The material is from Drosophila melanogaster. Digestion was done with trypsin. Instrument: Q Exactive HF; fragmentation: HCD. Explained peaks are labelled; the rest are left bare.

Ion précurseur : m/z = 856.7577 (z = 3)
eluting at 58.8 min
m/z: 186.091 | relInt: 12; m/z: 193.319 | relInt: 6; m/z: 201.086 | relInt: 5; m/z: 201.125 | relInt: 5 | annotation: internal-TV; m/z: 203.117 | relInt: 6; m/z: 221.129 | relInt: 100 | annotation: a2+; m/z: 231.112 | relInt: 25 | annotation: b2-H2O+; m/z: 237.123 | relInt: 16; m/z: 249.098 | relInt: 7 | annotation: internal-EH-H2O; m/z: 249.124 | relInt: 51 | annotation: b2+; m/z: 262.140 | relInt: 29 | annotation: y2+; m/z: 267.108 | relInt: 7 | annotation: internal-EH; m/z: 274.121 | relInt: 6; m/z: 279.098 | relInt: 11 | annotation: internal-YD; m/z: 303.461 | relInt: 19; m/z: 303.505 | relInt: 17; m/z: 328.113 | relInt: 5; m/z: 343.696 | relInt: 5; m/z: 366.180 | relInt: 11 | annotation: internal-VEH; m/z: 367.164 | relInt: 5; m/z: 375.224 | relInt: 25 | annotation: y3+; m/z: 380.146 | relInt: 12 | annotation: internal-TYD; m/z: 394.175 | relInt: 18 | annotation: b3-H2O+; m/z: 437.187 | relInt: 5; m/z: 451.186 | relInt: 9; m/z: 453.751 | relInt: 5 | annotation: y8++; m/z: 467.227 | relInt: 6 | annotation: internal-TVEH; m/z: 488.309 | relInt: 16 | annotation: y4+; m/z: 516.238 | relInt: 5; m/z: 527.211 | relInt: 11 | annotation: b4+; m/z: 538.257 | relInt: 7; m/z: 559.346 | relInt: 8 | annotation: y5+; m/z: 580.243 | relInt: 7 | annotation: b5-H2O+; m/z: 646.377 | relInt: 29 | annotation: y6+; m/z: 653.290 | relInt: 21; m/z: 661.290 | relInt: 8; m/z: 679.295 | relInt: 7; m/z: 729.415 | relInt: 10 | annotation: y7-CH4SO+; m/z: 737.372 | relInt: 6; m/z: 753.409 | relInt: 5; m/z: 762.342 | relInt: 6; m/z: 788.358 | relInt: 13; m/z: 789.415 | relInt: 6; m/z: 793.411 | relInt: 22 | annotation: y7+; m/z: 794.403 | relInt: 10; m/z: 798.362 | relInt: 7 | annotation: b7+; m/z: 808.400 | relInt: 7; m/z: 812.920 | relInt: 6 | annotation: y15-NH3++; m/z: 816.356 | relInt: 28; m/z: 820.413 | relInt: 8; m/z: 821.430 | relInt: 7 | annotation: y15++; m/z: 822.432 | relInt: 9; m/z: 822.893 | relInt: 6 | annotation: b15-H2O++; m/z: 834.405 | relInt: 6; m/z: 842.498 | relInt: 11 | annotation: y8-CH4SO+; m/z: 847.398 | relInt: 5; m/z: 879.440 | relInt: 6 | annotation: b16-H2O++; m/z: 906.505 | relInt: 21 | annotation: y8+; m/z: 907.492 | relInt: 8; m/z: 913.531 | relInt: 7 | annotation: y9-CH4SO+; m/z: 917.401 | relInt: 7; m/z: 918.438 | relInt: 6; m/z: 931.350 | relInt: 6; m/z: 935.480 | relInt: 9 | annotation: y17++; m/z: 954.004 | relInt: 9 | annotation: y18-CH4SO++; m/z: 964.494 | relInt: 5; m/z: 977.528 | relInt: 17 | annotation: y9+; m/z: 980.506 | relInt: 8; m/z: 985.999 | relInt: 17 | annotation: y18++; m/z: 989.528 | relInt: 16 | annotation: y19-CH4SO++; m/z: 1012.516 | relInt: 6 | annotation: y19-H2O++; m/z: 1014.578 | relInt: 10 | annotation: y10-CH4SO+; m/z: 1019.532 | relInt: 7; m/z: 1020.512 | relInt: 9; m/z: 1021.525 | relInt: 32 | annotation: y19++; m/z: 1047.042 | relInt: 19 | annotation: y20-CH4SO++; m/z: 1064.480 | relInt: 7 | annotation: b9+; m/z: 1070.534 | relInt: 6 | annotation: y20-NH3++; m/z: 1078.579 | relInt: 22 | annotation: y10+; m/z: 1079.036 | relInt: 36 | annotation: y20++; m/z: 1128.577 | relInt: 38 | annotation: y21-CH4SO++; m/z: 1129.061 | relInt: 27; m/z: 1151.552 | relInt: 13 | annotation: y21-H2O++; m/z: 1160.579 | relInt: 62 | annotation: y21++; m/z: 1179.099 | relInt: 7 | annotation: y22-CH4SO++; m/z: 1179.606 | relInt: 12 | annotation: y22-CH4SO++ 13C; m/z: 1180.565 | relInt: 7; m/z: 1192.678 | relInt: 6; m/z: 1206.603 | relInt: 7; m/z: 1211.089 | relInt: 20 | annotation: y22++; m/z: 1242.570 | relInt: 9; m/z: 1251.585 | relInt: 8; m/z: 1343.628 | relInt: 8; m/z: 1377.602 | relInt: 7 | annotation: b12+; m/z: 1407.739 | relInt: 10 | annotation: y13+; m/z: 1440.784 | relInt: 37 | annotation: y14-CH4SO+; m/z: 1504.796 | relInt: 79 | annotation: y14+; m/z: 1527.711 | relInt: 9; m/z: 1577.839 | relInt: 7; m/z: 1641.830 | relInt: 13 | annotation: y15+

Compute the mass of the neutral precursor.
M = (m/z − 1.00728) × 3 = 2567.251 Da.

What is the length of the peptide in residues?
Residue count: 23.

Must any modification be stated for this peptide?
Yes (oxidation on M17).

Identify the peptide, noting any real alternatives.
FTYDATVEHPSELTALM[+15.9949]SALIDK
Posterior probability: 99%
Other possibilities: nothing close

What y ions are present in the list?
y2, y3, y4, y5, y6, y7, y8, y9, y10, y13, y14, y15, y17, y18, y19, y20, y21 and y22.

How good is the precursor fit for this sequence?
The calculated m/z comes out at 856.7561, for an error of +1.8 ppm.

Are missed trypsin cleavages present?
None present.

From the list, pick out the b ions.
b2, b4, b7, b9 and b12.